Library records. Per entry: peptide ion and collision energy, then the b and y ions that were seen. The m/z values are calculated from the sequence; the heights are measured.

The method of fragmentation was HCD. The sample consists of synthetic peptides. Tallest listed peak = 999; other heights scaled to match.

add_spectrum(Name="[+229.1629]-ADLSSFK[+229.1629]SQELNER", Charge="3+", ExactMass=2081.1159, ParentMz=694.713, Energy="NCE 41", productMz=[175.119,301.207,304.162,416.234,418.204,529.318,531.289,604.358,616.350,647.874,660.331,690.378,703.382,711.903,733.894,776.425,788.390,833.952,850.451,875.422,889.988,891.465,954.509,1232.680], height=[789,210,110,999,90,280,310,290,160,130,90,60,230,170,80,280,70,200,120,240,90,80,100,40], annotation=["y1","b1","y2","b2","y3","b3","y4","b7^2","b4","b8^2","y5","y9^2","b5","b9^2","y10^2","b10^2","y6","y12^2","b6","y7","b12^2","y13^2","b13^2","y8"])

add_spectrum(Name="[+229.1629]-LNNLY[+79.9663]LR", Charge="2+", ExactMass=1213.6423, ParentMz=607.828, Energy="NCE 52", productMz=[175.119,288.203,343.254,457.297,531.233,571.340,644.317,684.424,758.360], height=[999,160,370,539,50,639,40,70,20], annotation=["y1","y2","b1","b2","y3","b3","y4","b4","y5"])

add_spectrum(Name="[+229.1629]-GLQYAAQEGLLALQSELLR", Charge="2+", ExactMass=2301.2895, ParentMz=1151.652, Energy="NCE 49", productMz=[175.119,287.192,288.203,400.276,401.287,528.334,530.330,617.362,691.398,745.420,762.435,833.472,858.504,929.541,961.530,1042.625,1090.573,1147.594,1212.731,1260.679,1341.774,1469.832,1611.906], height=[430,999,100,719,170,989,40,50,539,60,480,270,30,30,120,30,70,160,50,30,20,10,10], annotation=["y1","b1","y2","b2","y3","b3","y4","y5","b4","y6","b5","b6","y7","y8","b7","y9","b8","b9","y11","b10","y12","y13","y15"])

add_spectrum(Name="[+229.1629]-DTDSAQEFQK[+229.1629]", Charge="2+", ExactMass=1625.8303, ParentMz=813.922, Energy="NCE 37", productMz=[345.197,376.276,446.245,504.334,561.272,648.304,651.403,719.341,780.445,847.399,908.504,976.442,979.541,1066.573,1123.510,1181.600,1251.569,1282.648], height=[440,549,130,320,999,270,430,280,250,350,170,470,120,360,210,70,140,140], annotation=["b1","y1","b2","y2","b3","b4","y3","b5","y4","b6","y5","b7","y6","y7","b8","y8","b9","y9"])

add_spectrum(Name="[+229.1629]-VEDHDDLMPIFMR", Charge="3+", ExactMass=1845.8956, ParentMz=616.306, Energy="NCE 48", productMz=[175.119,306.159,329.239,332.186,355.687,413.201,453.228,458.281,470.714,527.256,566.312,573.308,663.365,710.367,794.405,825.394,907.489,940.421,1022.516], height=[240,50,140,10,280,410,110,220,569,20,70,999,240,20,40,20,30,50,10], annotation=["y1","y2","b1","y5^2","b4^2","b5^2","y3","b2","b6^2","b7^2","y4","b3","y5","b4","y6","b5","y7","b6","y8"])

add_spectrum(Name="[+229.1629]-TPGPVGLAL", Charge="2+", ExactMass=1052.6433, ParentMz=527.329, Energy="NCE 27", productMz=[132.102,203.139,316.223,331.218,373.245,485.292,681.413,723.440,738.435,851.519,922.556], height=[70,300,10,60,20,80,190,20,999,350,70], annotation=["y1","y2","y3","b1","y4","b3","b5","y8","b6","b7","b8"])

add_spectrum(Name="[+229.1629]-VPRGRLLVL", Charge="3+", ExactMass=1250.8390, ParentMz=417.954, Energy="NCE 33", productMz=[132.102,231.170,291.700,329.239,398.261,454.803,462.311,511.345,560.879,670.461], height=[999,368,421,473,263,105,421,368,105,263], annotation=["y1","y2","b3^2","b1","b5^2","b6^2","y8^2","b7^2","b8^2","y6"])

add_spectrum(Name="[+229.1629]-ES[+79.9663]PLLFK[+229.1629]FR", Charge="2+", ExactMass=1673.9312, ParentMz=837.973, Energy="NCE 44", productMz=[175.119,322.187,359.213,575.371,679.445,826.514,939.598,1052.682,1149.735], height=[659,120,999,170,110,200,160,90,599], annotation=["y1","y2","b1","y7^2","y3","y4","y5","y6","y7"])

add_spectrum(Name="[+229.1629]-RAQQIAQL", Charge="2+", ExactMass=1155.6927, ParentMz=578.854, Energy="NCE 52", productMz=[132.102,260.160,357.216,386.271,413.758,449.277,457.308,585.367,713.426,826.510,897.547], height=[359,26,999,359,192,51,781,960,563,77,26], annotation=["y1","y2","b4^2","b1","b5^2","b6^2","b2","b3","b4","b5","b6"])

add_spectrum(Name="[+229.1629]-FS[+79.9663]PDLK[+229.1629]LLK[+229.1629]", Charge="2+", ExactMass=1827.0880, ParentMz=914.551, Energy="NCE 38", productMz=[376.276,377.239,480.355,489.360,536.897,544.237,594.410,602.444,613.833,642.936,670.375,726.436,726.917,756.317,869.401,959.702,1072.786,1187.813,1284.865], height=[729,490,60,370,679,210,40,370,40,999,50,40,50,270,50,210,480,40,549], annotation=["y1","b1","y4^2","y2","y5^2","b2","y6^2","y3","b6^2","y7^2","b7^2","y8^2","b8^2","b4","b5","y4","y5","y6","y7"])

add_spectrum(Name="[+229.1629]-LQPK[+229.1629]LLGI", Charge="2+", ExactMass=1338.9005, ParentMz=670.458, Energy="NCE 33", productMz=[189.123,302.207,343.254,435.305,463.315,471.313,519.857,576.399,604.910,772.549,869.602,925.624,997.661], height=[10,10,480,10,200,609,460,999,380,20,519,10,230], annotation=["y2","y3","b1","y6^2","b4^2","b2","b5^2","b6^2","b7^2","y5","y6","b4","y7"])